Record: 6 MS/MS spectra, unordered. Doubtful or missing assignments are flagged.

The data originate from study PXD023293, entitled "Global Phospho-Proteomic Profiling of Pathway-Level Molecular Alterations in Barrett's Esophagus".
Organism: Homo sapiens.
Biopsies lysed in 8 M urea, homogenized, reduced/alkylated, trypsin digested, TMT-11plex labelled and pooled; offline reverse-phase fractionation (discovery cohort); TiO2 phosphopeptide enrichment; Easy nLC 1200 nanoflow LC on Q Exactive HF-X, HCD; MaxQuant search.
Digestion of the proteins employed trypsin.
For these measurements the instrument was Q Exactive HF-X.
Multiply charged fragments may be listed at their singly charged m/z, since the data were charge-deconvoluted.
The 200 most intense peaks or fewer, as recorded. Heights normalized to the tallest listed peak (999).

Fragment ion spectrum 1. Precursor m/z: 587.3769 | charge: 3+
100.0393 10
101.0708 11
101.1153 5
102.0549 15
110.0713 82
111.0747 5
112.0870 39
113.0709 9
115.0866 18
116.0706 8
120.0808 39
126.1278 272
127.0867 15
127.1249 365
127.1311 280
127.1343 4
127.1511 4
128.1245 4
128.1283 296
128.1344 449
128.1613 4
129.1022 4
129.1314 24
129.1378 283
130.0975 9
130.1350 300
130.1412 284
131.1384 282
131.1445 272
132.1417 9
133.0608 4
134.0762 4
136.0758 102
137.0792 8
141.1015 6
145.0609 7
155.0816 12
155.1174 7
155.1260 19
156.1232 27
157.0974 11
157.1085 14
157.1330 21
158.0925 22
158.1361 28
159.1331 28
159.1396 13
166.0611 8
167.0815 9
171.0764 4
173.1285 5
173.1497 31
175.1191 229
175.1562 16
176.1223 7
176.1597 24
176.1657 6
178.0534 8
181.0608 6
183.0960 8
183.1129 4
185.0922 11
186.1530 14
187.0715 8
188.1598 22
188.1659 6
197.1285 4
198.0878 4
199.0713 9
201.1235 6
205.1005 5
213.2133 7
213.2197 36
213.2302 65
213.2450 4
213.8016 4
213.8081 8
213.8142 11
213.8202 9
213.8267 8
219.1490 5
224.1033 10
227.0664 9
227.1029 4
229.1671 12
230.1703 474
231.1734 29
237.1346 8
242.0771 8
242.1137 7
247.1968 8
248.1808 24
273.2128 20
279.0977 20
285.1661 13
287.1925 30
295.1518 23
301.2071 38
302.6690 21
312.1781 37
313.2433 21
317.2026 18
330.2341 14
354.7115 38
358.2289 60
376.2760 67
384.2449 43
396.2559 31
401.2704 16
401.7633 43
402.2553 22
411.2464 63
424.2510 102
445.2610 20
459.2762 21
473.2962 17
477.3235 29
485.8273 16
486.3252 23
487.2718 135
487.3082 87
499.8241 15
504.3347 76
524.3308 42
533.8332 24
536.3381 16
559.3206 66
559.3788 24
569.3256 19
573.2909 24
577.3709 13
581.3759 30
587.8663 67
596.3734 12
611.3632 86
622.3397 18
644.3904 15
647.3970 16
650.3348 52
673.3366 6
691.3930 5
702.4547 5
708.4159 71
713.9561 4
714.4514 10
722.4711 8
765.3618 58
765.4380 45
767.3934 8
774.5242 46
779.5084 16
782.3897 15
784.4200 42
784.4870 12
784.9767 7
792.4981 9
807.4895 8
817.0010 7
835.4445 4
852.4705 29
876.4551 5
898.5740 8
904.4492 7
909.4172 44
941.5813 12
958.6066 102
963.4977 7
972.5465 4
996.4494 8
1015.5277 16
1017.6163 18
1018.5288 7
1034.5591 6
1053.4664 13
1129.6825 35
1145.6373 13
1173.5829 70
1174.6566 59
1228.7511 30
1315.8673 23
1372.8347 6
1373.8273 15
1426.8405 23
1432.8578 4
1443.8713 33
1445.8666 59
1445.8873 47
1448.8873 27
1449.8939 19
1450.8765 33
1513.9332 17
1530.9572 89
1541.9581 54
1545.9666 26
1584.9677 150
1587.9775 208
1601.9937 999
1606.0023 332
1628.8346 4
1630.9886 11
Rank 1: [+229.1629]-SQK[+229.1629]PVMVK[+229.1629]R (fairly high, 90%)
Share of listed intensity explained: 45%
Backbone bonds with an ion: 7 of 8
Stretches of unproven order: P4-V5
Marked peaks: Q immonium 101.0708 | R-NH3 immonium 112.0870 | reporter 126.1278 | reporter 127.1249 | reporter 127.1311 | reporter 127.1343 | reporter 128.1245 | reporter 128.1283 | reporter 128.1344 | reporter 129.1314 | reporter 129.1378 | reporter 130.1350 | reporter 130.1412 | reporter 131.1384 | reporter 131.1445 | reporter 13C 132.1417 | y1-H2O 157.1085 | y1-NH3 158.0925 | y1 175.1191 | y1 13C 176.1223 | tag ion 230.1703 | tag ion 13C 231.1734 | b1 317.2026 | b3^2+ 401.7633 | b2 445.2610 | b5^2+ 499.8241 | parent-H2O^3+ 581.3759 | y8-NH3^2+ 713.9561 | y8^2+ 722.4711 | a3 774.5242 | y6-NH3 941.5813 | y6 958.6066 | b6 1129.6825 | b7 1228.7511 | y7 1315.8673

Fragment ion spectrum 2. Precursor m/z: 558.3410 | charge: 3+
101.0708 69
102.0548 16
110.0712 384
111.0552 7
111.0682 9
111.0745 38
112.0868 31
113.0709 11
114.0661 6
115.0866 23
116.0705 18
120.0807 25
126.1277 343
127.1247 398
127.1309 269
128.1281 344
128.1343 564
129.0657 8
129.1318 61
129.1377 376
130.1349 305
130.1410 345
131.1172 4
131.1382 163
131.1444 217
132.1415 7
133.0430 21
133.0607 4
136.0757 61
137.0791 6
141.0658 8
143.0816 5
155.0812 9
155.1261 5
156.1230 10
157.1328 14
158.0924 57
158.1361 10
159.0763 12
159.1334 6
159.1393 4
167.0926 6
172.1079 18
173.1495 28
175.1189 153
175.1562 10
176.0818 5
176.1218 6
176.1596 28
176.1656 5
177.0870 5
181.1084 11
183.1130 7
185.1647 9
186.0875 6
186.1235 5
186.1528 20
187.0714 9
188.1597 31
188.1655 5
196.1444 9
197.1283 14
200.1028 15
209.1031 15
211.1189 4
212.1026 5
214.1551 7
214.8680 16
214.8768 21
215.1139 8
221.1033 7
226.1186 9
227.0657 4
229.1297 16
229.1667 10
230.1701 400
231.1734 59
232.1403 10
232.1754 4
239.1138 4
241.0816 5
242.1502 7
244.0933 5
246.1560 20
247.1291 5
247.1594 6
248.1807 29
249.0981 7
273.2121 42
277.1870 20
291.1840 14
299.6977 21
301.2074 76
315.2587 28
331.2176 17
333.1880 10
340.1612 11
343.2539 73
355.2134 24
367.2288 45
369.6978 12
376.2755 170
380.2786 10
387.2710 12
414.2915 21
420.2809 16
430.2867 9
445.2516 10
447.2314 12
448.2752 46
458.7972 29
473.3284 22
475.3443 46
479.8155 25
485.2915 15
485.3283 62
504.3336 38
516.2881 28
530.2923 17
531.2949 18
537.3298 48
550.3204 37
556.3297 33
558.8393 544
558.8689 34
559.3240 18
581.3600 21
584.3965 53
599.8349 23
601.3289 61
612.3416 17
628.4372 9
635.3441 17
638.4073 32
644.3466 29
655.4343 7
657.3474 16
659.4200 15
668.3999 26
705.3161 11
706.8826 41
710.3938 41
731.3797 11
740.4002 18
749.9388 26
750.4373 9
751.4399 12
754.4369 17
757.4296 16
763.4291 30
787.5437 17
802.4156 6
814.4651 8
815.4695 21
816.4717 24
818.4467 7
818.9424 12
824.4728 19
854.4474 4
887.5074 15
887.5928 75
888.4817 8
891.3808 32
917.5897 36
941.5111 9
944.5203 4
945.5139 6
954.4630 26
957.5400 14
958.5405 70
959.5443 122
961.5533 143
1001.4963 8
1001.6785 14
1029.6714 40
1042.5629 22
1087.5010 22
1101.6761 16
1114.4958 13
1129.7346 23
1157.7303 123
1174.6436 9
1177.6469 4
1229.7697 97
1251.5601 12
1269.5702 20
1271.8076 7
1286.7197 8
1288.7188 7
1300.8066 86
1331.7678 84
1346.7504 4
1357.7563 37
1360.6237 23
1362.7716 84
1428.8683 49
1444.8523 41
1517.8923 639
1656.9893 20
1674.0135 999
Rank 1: [+229.1629]-LSK[+229.1629]ELQAAQAR (fairly high, 90%)
Share of listed intensity explained: 43%
Backbone bonds with an ion: 9 of 10
Stretches of unproven order: A8-Q9
Marked peaks: Q immonium 101.0708 | E immonium 102.0548 | R-NH3 immonium 112.0868 | reporter 126.1277 | reporter 127.1247 | reporter 127.1309 | reporter 128.1281 | reporter 128.1343 | reporter 129.1318 | reporter 129.1377 | reporter 130.1349 | reporter 130.1410 | reporter 131.1382 | reporter 131.1444 | reporter 13C 132.1415 | y1-NH3 158.0924 | y1 175.1189 | y1 13C 176.1218 | y2-NH3 229.1297 | tag ion 230.1701 | tag ion 13C 231.1734 | tag ion 13C2 232.1754 | y2 246.1560 | y2 13C 247.1594 | a1 315.2587 | b1 343.2539 | b2 430.2867 | y4 445.2516 | b4^2+ 458.7972 | y5 516.2881 | y6 644.3466 | y7-NH3 740.4002 | y7 757.4296 | b3 787.5437 | a5 1001.6785 | b5 1029.6714 | a6 1129.7346 | b6 1157.7303

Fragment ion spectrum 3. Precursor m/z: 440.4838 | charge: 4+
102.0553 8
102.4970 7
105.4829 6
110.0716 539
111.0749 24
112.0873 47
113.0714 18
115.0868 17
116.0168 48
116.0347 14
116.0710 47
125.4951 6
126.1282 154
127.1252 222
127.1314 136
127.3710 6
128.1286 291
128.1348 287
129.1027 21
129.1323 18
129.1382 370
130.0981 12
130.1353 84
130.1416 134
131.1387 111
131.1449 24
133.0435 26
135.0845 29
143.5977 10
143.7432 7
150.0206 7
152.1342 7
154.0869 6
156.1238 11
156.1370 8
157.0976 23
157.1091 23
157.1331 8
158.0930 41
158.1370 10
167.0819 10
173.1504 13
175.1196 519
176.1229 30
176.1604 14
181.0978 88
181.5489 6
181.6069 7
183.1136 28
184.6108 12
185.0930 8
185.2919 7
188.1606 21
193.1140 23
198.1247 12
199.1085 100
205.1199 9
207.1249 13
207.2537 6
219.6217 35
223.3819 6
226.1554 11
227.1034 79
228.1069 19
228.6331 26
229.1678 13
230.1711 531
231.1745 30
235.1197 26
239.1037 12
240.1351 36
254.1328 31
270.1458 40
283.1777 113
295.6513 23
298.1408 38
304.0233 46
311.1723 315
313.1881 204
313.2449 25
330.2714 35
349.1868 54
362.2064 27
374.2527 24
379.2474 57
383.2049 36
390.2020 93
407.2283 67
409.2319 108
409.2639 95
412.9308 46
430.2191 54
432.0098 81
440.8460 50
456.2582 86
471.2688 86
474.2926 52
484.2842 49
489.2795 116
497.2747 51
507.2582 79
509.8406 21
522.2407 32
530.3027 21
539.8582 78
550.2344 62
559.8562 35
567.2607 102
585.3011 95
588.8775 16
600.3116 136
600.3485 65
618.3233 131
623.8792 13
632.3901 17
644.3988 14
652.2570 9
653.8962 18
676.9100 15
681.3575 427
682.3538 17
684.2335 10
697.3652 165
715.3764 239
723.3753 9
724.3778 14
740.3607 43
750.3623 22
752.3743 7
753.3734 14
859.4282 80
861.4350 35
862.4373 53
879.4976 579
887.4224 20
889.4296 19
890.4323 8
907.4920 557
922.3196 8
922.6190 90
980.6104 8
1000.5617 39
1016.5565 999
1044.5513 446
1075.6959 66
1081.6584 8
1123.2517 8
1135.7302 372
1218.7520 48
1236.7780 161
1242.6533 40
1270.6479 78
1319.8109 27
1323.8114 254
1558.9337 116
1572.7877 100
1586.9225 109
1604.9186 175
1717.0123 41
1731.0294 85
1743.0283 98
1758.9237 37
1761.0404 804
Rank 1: [+229.1629]-IFPYEMLM[+15.9949]VTNR (medium, 65%); else [+229.1629]-IFPYEM[+15.9949]LMVTNR (very low, 20%)
Too few site-determining ions to place the modification firmly.
Marked peaks (top candidate): E immonium 102.0553 | R-NH3 immonium 112.0873 | reporter 126.1282 | reporter 127.1252 | reporter 127.1314 | reporter 128.1286 | reporter 128.1348 | reporter 129.1323 | reporter 129.1382 | reporter 130.1353 | reporter 130.1416 | reporter 131.1387 | reporter 131.1449 | y1-H2O 157.1091 | y1-NH3 158.0930 | y1 175.1196 | y1 13C 176.1229 | tag ion 230.1711 | tag ion 13C 231.1745 | y4-H2O 471.2688 | y4 489.2795 | y7-H2O 862.4373 | a8 1242.6533 | b8 1270.6479 | parent 1758.9237

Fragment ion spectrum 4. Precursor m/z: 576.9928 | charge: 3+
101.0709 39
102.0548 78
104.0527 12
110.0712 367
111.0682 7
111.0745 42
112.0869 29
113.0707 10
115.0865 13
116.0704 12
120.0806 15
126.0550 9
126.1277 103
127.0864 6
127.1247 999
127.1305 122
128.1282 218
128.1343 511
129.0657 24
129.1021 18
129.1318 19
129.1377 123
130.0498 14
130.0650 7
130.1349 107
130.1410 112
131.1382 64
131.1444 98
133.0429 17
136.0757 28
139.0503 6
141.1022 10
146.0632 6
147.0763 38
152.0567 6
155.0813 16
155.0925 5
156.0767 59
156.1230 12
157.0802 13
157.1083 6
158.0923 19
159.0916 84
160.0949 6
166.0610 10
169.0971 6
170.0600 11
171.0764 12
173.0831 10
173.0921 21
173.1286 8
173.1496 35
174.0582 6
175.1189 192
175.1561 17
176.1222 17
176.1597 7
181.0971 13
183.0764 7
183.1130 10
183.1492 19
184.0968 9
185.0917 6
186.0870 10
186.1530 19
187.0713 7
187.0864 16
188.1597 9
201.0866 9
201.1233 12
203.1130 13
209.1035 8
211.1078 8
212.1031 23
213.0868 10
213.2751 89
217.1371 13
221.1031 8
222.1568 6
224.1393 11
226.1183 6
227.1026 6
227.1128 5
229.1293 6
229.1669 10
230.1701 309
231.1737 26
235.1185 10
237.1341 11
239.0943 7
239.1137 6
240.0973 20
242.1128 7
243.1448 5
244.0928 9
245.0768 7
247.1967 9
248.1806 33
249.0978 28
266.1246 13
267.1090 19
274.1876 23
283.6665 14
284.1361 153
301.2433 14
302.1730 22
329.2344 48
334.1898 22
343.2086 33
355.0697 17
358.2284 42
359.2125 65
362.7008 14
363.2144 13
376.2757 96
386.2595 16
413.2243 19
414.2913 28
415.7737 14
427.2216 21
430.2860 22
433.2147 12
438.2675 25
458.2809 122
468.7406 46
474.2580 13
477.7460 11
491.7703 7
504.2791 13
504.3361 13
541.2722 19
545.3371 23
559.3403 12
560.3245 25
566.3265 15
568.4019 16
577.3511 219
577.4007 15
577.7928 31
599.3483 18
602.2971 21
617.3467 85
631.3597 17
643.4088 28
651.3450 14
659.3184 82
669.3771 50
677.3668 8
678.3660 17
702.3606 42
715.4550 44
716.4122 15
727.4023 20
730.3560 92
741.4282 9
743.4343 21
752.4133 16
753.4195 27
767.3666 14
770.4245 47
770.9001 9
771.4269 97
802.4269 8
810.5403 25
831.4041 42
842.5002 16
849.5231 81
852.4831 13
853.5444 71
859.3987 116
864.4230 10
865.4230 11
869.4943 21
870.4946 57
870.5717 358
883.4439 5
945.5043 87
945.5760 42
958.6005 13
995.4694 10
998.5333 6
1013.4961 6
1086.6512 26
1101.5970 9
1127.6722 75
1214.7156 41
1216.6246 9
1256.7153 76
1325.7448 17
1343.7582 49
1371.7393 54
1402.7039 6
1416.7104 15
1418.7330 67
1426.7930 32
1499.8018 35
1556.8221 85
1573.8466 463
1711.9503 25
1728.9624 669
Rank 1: [+229.1629]-ENEQSPRVSPK[+229.1629] (fairly high, 90%)
Share of listed intensity explained: 43%
Backbone bonds with an ion: 5 of 10
Stretches of unproven order: S5-P10
Marked peaks: Q immonium 101.0709 | E immonium 102.0548 | R-NH3 immonium 112.0869 | reporter 126.1277 | reporter 127.1247 | reporter 127.1305 | reporter 128.1282 | reporter 128.1343 | reporter 129.1318 | reporter 129.1377 | reporter 130.1349 | reporter 130.1410 | reporter 131.1382 | reporter 131.1444 | tag ion 230.1701 | tag ion 13C 231.1737 | b1 359.2125 | y1 376.2757 | b3 602.2971 | y10-NH3^2+ 677.3668 | a4 702.3606 | b4 730.3560 | y8 1127.6722 | y9 1256.7153 | parent 1728.9624

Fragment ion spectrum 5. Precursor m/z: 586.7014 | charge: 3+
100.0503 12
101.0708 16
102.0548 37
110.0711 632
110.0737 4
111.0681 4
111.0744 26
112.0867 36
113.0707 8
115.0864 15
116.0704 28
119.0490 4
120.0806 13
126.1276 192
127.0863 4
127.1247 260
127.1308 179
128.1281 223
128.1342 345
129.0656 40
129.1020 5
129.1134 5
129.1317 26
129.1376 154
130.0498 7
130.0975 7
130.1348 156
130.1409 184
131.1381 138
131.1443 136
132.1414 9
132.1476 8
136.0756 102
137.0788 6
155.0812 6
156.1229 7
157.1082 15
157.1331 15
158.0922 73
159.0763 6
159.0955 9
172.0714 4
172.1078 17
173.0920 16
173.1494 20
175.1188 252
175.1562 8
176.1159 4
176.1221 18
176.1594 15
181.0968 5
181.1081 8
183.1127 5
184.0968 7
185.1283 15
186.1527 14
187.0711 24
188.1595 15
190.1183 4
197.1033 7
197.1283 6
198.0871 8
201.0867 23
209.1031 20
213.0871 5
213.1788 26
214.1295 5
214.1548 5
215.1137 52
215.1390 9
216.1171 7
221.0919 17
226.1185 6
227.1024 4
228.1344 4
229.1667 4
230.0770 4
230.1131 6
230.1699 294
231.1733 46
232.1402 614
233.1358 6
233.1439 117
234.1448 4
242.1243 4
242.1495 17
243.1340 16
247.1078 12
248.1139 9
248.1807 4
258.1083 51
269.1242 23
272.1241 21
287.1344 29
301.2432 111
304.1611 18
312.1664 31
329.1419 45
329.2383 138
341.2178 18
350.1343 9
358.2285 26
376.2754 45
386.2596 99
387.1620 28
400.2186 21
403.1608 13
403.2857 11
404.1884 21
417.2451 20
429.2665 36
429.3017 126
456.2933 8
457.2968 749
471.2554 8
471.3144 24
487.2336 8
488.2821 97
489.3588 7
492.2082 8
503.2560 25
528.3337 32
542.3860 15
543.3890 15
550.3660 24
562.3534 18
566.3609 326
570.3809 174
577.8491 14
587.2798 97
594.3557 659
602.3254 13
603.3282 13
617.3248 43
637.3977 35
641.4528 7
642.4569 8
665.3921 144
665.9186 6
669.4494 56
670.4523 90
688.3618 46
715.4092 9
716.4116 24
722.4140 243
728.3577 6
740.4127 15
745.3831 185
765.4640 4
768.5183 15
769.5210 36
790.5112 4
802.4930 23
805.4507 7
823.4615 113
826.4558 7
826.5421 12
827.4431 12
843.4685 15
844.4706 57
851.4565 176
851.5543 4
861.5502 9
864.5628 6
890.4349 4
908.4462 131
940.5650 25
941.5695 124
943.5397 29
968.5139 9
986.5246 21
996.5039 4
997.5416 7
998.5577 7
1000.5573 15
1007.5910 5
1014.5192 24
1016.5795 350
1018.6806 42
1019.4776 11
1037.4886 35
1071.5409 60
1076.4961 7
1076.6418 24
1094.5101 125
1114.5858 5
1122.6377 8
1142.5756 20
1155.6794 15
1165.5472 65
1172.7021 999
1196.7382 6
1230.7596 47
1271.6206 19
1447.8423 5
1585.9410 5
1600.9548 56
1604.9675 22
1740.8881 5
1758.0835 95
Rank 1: [+229.1629]-QAVPDK[+229.1629]VWK[+229.1629] (fairly high, 90%)
Share of listed intensity explained: 23%
Backbone bonds with an ion: 6 of 8
Stretches of unproven order: P4-D5, K6-V7
Marked peaks: Q immonium 101.0708 | reporter 126.1276 | reporter 127.1247 | reporter 127.1308 | reporter 128.1281 | reporter 128.1342 | reporter 129.1317 | reporter 129.1376 | reporter 130.1348 | reporter 130.1409 | reporter 131.1381 | reporter 131.1443 | reporter 13C 132.1414 | reporter 13C 132.1476 | tag ion 230.1699 | tag ion 13C 231.1733 | b1 358.2285 | y1 376.2754 | b2 429.2665 | b3 528.3337 | y2 562.3534 | b5 740.4127 | y4 1018.6806 | b7 1196.7382 | y6 1230.7596 | parent 1758.0835

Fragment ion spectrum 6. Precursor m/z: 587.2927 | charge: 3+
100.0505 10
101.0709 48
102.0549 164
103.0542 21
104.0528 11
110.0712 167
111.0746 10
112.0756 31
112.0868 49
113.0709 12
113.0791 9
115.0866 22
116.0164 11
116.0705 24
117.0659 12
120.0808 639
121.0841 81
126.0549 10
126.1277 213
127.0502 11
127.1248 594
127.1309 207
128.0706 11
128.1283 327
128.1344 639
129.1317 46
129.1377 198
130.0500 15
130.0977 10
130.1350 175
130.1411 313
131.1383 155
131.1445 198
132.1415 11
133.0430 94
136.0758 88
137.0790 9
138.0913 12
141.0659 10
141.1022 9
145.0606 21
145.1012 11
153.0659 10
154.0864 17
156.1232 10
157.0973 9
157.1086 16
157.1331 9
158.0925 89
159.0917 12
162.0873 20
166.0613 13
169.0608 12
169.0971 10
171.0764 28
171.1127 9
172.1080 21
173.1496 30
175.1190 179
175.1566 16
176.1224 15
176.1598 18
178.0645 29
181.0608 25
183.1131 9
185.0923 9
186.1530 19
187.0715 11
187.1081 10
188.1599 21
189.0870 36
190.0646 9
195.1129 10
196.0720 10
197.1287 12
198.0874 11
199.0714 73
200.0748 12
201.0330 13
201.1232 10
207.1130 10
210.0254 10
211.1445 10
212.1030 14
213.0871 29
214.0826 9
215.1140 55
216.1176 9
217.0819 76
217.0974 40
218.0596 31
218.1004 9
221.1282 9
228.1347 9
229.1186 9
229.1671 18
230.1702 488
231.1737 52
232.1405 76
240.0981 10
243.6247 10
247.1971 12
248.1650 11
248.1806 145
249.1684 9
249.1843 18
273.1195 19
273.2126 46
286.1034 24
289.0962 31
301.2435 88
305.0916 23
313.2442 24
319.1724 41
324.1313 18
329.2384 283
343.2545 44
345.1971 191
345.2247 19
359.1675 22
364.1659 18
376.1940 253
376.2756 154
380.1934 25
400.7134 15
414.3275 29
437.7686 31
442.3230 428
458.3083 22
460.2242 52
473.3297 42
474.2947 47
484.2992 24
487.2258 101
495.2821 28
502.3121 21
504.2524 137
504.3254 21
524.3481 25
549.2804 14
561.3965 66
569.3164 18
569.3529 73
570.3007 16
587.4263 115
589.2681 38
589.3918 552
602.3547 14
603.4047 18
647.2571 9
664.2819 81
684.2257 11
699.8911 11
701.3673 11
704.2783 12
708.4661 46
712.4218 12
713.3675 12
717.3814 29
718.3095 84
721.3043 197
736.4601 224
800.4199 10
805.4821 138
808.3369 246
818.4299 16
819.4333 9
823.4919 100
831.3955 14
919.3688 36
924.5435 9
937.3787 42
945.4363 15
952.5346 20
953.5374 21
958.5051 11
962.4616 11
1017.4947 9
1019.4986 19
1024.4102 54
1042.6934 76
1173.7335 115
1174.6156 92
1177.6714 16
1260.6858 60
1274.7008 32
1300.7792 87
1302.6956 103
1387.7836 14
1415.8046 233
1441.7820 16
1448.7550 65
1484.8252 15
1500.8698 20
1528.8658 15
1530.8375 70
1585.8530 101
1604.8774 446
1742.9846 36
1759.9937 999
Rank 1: [+229.1629]-VIFFSESGC[+57.0215]QGSGR (high, 99%)
Share of listed intensity explained: 62%
Backbone bonds with an ion: 13 of 13
Stretches of unproven order: none
Marked peaks: Q immonium 101.0709 | E immonium 102.0549 | R-NH3 immonium 112.0868 | internal SG-CO 117.0659 | F immonium 120.0808 | F immonium 13C 121.0841 | reporter 126.1277 | internal SG-H2O 127.0502 | reporter 127.1248 | reporter 127.1309 | reporter 128.1283 | reporter 128.1344 | reporter 129.1317 | reporter 129.1377 | reporter 130.1350 | reporter 130.1411 | reporter 131.1383 | reporter 131.1445 | reporter 13C 132.1415 | C(cam) immonium 133.0430 | internal SG 145.0606 | y1-H2O 157.1086 | y1-NH3 158.0925 | y1 175.1190 | y1 13C 176.1224 | internal SE-CO 189.0870 | internal GC[+57.0215]-CO 190.0646 | internal SE-H2O 199.0714 | internal SE-H2O 13C 200.0748 | y2-NH3 215.1140 | y2-NH3 13C 216.1176 | internal SE 217.0819 | internal GC[+57.0215] 218.0596 | tag ion 230.1702 | tag ion 13C 231.1737 | y2 232.1405 | y5-H2O^2+ 243.6247 | internal QGS 273.1195 | internal C[+57.0215]Q 289.0962 | a1 301.2435 | internal SGC[+57.0215] 305.0916 | y3 319.1724 | y6-NH3^2+ 324.1313 | b1 329.2384 | y4-NH3 359.1675 | y4 376.1940 | a2 414.3275 | b2 442.3230 | y5-NH3 487.2258 | y5 504.2524 | a3 561.3965 | b3 589.3918 | y6-NH3 647.2571 | y6 664.2819 | y7-NH3 704.2783 | a4 708.4661 | y7 721.3043 | b4 736.4601 | b5-H2O 805.4821 | y8 808.3369 | b5 823.4919 | y9-H2O 919.3688 | a6 924.5435 | y9 937.3787 | b6 952.5346 | b6 13C 953.5374 | y10 1024.4102